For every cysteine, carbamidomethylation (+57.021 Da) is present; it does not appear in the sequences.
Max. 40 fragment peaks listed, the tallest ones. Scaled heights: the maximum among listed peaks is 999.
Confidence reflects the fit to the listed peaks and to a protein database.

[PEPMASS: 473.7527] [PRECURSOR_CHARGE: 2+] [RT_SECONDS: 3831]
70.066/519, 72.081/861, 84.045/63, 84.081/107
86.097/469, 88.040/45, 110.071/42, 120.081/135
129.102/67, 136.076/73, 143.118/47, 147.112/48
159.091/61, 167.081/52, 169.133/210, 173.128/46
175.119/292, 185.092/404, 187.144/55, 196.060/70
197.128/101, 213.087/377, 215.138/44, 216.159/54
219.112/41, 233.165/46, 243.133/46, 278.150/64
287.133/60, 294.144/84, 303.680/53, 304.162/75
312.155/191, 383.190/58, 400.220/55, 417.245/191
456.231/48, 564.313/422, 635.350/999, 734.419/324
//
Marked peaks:
175.119: y1
304.162: y2
417.245: y3
564.313: y4
635.350: y5
734.419: y6
213.087: b2
312.155: b3
383.190: b4
287.133: y2-17
400.220: y3-17
294.144: b3-18
88.040: a1
185.092: a2
169.133: internal PV-28
197.128: internal PV
215.138: internal LE-28
219.112: internal AF
243.133: internal LE
70.066: immonium P
72.081: immonium V
84.045: immonium E-18
86.097: immonium L/I
120.081: immonium F
Assignment: DPVAFLER
Conf.: near certain, 99%
PTMs: none | Chemical formula: C43H67N11O13 | Cleavages seen: 6 of 7 | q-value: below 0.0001 | Source protein: CRISPR-associated endonuclease Cas9 (cas9, Q8DTE3) | Location: 1159-1166 | Protein's organism: Streptococcus mutans | Measured neutral mass: 945.491 Da | Order not shown by the fragments: D1-P2

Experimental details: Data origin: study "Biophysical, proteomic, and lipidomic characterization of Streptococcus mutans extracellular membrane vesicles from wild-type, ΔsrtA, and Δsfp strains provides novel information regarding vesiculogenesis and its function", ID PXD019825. Taxon: Streptococcus mutans serotype C. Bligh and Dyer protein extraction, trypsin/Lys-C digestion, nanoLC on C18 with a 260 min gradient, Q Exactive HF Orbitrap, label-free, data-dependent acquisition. Sample conditions: material: cytoplasmic membrane; medium: Terleckyj defined medium; genotype: wild type. Digestion was done with trypsin. The peptides were measured on Q Exactive HF.